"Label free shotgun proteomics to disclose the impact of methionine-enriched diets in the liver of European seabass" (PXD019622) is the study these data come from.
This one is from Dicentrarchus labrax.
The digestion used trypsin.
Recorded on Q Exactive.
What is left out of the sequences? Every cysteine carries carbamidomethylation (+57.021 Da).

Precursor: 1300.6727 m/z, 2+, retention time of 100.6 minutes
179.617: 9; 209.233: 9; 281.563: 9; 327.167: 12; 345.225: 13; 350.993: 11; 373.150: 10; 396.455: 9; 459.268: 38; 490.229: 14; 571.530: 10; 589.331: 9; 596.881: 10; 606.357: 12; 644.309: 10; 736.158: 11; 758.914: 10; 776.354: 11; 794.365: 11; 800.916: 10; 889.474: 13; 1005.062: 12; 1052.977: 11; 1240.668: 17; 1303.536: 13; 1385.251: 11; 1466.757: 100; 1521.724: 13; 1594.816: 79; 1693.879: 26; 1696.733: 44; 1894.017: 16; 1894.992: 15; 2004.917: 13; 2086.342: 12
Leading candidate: ASVSYAQSLVGAPETHLTTLDNGLR
How sure: fairly confident, 90%
Elemental formula: C112H182N32O39
Calculated mass: 2599.3242 Da
Precursor mass error: +2.6 ppm
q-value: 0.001
Measured neutral mass: 2599.331 Da
Residues the ladder does not order: A1-Q7, G11-A12, P13-E14, T15-L17, T18-D21, G23-R25
Annotated peaks: b4-H2O 327.167; y3 345.225; y4 459.268; b5-H2O 490.229; b8-H2O 776.354; b8 794.365; y8 889.474; y11 1240.668; y13 1466.757; y15 1594.816; y16 1693.879; y18 1894.017